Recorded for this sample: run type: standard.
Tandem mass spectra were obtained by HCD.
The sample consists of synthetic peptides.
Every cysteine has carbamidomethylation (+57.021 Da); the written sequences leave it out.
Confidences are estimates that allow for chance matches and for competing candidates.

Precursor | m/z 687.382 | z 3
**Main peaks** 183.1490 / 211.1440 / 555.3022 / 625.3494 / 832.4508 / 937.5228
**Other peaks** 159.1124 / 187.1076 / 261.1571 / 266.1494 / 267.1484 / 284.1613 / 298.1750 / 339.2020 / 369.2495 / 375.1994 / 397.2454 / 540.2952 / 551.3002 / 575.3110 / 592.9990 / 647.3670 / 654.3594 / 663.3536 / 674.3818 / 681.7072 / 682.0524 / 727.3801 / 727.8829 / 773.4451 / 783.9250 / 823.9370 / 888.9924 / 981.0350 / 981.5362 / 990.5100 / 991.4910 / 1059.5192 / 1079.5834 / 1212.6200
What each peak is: {"y2 +NK": 261.1571, "y3 +N": 375.1994, "y5 +TV": 575.3110, "y6 +V": 674.3818, "y7 +V": 773.4451, "y9 +HA": 981.5362, "y11 +AC": 1212.6200, "y12 2+ +L": 663.3536, "y13 2+ +Q": 727.3801, "y14 2+ +L": 783.9250, "y15 2+ +P": 832.4508, "y16 2+ +L": 888.9924, "y16 3+": 592.9990, "y17 2+ +P": 937.5228, "y17 3+": 625.3494, "y18 2+ +S": 981.0350, "b2 +VS": 187.1076, "b3 +P": 284.1613, "b4 +L": 397.2454, "b10": 1079.5834, "y12-H2O 2+": 654.3594, "y15-NH3 2+": 823.9370, "b3-H2O": 266.1494, "a2": 159.1124, "a4": 369.2495, "precursor-NH3 3+": 681.7072, "internal PL-CO": 183.1490, "internal PL": 211.1440, "internal SPL": 298.1750, "internal PLQ": 339.2020, "y13 2+ M+1": 727.8829}
Proposed peptide: VSPLPLQLACHAVVTVNNK
Conf.: 0.99
Modifications: only the fixed ones | Formula: C91H154N26O26S | Calculated monoisotopic mass: 2059.1248 Da | Share of listed intensity explained: 85% | Precursor neutral mass: 2059.124 Da